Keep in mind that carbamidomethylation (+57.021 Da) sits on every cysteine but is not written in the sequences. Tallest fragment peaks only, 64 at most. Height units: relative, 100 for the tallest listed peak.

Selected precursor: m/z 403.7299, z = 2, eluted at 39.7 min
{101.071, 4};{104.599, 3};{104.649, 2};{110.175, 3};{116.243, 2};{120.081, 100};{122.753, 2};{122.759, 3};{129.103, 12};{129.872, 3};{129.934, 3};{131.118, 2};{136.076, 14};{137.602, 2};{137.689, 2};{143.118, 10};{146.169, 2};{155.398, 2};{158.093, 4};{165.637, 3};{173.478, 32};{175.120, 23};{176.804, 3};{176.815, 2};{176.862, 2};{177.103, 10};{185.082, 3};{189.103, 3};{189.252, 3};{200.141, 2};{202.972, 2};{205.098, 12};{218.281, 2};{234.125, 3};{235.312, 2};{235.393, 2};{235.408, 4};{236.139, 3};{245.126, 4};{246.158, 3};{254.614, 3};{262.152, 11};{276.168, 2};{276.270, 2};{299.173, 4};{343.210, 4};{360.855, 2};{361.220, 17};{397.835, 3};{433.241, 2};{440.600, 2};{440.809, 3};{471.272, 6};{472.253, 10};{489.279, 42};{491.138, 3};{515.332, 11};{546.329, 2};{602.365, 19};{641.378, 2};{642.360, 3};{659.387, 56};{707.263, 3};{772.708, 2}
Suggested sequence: FGLQVSR, probability 0.99
Modifications: none
Calculated mass: 805.4446 Da
Error: +0.8 ppm
Explained intensity: 65%
Cleavages seen: 6 of 6
From protein: Potassium uptake protein TrkA, putative (DVU_0412, Q72F06)
Position in protein: 16-22
Species: Nitratidesulfovibrio vulgaris
Assigned peaks:
{101.071, 4} [Q immonium];{104.599, 3} [?];{104.649, 2} [?];{110.175, 3} [?];{116.243, 2} [?];{120.081, 100} [F immonium];{122.753, 2} [?];{122.759, 3} [?];{129.103, 12} [?];{129.872, 3} [?];{129.934, 3} [?];{131.118, 2} [?];{136.076, 14} [?];{137.602, 2} [?];{137.689, 2} [?];{143.118, 10} [?];{146.169, 2} [?];{155.398, 2} [?];{158.093, 4} [y1-NH3];{165.637, 3} [?];{173.478, 32} [?];{175.120, 23} [y1];{176.804, 3} [?];{176.815, 2} [?];{176.862, 2} [?];{177.103, 10} [a2];{185.082, 3} [?];{189.103, 3} [?];{189.252, 3} [?];{200.141, 2} [?];{202.972, 2} [?];{205.098, 12} [b2];{218.281, 2} [?];{234.125, 3} [?];{235.312, 2} [?];{235.393, 2} [?];{235.408, 4} [?];{236.139, 3} [y4-H2O^2+];{245.126, 4} [y2-NH3];{246.158, 3} [?];{254.614, 3} [?];{262.152, 11} [y2];{276.168, 2} [?];{276.270, 2} [?];{299.173, 4} [internal-GLQ];{343.210, 4} [y3-H2O];{360.855, 2} [?];{361.220, 17} [y3];{397.835, 3} [?];{433.241, 2} [?];{440.600, 2} [?];{440.809, 3} [?];{471.272, 6} [y4-H2O];{472.253, 10} [y4-NH3];{489.279, 42} [y4];{491.138, 3} [?];{515.332, 11} [?];{546.329, 2} [?];{602.365, 19} [y5];{641.378, 2} [y6-H2O];{642.360, 3} [y6-NH3];{659.387, 56} [y6];{707.263, 3} [?];{772.708, 2} [?]

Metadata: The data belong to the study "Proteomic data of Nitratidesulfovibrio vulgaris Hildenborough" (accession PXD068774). This one is from Nitratidesulfovibrio vulgaris str. Hildenborough. The protease used was trypsin. Acquisition details: instrument Orbitrap Fusion, fragmentation HCD.